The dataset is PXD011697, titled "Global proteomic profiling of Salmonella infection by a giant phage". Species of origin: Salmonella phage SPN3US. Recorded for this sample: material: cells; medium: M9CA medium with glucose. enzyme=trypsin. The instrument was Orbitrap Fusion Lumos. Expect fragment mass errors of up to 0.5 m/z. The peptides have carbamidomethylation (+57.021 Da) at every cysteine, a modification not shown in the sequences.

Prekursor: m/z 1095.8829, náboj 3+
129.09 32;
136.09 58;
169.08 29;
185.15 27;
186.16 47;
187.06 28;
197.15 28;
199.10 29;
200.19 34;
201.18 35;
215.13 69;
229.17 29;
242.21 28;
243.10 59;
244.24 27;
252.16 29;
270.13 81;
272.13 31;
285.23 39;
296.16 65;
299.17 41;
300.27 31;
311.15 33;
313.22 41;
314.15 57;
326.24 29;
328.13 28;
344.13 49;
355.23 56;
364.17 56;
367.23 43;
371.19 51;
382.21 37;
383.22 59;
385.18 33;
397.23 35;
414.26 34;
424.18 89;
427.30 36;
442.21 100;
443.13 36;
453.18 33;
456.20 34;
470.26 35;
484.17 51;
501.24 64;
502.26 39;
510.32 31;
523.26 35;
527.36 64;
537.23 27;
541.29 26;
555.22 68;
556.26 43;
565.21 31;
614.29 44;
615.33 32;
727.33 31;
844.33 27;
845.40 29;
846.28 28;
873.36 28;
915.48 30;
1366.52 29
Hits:
1. ELAAGLPTAISLASTDETFADDLQQLLHCGK (90%)
Monoisotopic mass: 3284.6235 Da
Error: +1.0 ppm
Intensity explained: 34%
Cleavages seen: 10 of 30
Order not fixed by the main ion series: E1-L2, P7-T8, A9-Q25, C29-K31
Fragment ions:
| m/z | ion |
|---|---|
| 442.21 | b5 |
| 424.18 | b5-18 |
| 215.13 | a2 |
| 555.22 | b6 |
| 296.16 | b3-18 |
| 501.24 | y4 |
| 243.10 | b2 |
| 314.15 | b3 |
| 364.17 | y3 |
| 614.29 | y5 |
| 443.13 | b5 M+1 |
| 385.18 | b4 |
| 129.09 | y1-18 |
| 727.33 | y6 |
| 845.40 | y23^3 |
| 1366.52 | y25^2 |
| 537.23 | b6-18 |